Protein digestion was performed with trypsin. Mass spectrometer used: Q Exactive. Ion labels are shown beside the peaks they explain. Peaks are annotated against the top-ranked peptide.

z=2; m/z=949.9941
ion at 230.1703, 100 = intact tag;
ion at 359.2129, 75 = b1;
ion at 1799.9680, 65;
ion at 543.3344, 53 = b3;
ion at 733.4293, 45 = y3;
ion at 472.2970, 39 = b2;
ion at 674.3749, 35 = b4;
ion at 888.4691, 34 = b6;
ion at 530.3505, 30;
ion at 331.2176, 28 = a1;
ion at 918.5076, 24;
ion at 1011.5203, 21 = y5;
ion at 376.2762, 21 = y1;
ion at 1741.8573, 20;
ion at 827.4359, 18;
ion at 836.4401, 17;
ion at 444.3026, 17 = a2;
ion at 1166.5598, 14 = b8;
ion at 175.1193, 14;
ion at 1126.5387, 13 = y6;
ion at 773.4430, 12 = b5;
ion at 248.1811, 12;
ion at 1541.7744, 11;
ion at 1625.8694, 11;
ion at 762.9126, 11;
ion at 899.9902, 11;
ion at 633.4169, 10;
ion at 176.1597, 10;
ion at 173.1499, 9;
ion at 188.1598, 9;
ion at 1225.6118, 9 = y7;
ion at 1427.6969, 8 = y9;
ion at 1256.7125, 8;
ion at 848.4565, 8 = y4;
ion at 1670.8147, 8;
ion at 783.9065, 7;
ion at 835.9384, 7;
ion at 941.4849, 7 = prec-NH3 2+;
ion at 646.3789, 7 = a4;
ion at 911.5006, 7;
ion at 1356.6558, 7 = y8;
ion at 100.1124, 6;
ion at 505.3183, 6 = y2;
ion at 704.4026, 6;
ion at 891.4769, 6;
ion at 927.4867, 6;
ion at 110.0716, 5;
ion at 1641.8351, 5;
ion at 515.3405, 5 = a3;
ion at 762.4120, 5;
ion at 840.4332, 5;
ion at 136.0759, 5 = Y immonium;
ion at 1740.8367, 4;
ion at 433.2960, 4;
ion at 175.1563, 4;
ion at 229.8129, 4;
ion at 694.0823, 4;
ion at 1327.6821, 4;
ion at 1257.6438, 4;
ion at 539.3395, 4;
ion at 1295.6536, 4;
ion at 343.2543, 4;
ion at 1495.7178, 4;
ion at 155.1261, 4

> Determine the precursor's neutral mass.
The calculation (m/z − 1.00728) × 2 returns 1897.974 Da.

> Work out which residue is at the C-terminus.
K (lysine).

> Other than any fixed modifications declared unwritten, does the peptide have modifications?
Yes, record a TMT 6/10/11-plex tag on the N-terminus, succinylation on K9 and a TMT 6/10/11-plex tag on K11.

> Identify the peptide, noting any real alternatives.
1. [+229.1629]-EIAMVDYDK[+100.0160]EK[+229.1629] | very likely

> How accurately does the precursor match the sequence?
With a calculated m/z of 949.9947, the error comes to -0.6 ppm.

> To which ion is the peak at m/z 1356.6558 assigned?
m/z: 1356.6558 | Ion: y8 | Description: the last 8 residues (MVDYDKEK), charge 1+

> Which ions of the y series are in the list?
y1, y2, y3, y4, y5, y6, y7, y8 and y9.

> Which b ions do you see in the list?
b1, b2, b3, b4, b5, b6 and b8.